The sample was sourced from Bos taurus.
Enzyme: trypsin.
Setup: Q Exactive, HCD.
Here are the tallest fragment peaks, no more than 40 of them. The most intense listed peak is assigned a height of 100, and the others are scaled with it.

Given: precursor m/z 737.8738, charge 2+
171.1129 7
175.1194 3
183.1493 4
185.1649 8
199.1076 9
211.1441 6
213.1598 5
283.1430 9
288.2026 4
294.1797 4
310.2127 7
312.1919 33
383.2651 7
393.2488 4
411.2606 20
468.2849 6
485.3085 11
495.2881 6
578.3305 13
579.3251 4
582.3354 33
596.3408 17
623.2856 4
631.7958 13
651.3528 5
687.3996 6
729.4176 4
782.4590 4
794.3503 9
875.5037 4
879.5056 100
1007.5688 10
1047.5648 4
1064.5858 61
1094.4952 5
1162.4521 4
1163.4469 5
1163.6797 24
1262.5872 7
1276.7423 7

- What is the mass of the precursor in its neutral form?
  With 1.00728 as the proton mass, (m/z − 1.00728) × 2 = 1473.733 Da.

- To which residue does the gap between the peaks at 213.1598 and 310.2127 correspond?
  gap=97.0529; residue=proline (P); residue mass=97.0528

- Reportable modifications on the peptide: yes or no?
  No reportable modification.

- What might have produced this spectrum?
  VLPANSVWMENSK (99%)

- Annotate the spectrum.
  a2 185.1649
b2 213.1598
b3 310.2127
b5 495.2881
y11-NH3++ 623.2856
y11++ 631.7958
y6 794.3503
y9 1094.4952
y11 1262.5872
Looks chimeric with: TPIVGQPSIPGGPVR/2 at m/z 737.92, with y1 175.1194, b2 199.1076, b3 312.1919, b4 411.2606, b5 468.2849, y6 582.3354, b6 596.3408, y9 879.5056, y10 1007.5688, y11 1064.5858, y13 1276.7423